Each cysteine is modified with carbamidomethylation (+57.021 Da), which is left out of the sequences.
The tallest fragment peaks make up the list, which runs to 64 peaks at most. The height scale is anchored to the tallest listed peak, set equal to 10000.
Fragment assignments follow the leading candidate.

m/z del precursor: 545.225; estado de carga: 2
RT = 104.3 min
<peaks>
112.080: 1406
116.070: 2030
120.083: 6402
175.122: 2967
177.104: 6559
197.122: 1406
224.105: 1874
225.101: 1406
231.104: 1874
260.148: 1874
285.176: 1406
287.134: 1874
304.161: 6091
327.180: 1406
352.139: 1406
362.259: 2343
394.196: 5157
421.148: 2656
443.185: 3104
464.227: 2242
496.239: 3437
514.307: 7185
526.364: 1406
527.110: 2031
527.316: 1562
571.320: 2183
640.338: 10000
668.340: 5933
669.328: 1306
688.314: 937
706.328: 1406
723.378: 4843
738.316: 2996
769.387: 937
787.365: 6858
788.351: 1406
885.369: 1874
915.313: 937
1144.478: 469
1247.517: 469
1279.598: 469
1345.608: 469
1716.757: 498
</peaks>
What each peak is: 175.122 is y(1)+ | 304.161 is y(2)+ | 514.307 is y(4)+ | 571.320 is y(5)+ | 738.316 is y(6)+ | 885.369 is y(7)+ | 443.185 is y(7)++ | 352.139 is b(3)+ | 287.134 is y(2)-NH3+ | 640.338 is y(6)-H3PO4+ | 787.365 is y(7)-H3PO4+ | 394.196 is y(7)-H3PO4++ | 421.148 is b(4)-H3PO4+ | 688.314 is b(7)-H3PO4+ | 177.104 is a(2)+ | 496.239 is precursor-H3PO4++ | 120.083 is immonium F
Rank 1: GFM(+15.99)S(+79.97)GPIER
Est. probability: 50%
Next best: GFM(+15.99)S(+79.97)GPLER 50%
Mass alone cannot separate the I and L versions.
Measured neutral mass: 1088.435 Da

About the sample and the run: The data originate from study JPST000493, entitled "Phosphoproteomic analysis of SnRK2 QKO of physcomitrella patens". Experimental condition: organism: Physcomitrella patens. Digested with trypsin. The mass spectrometer was TripleTOF 5600.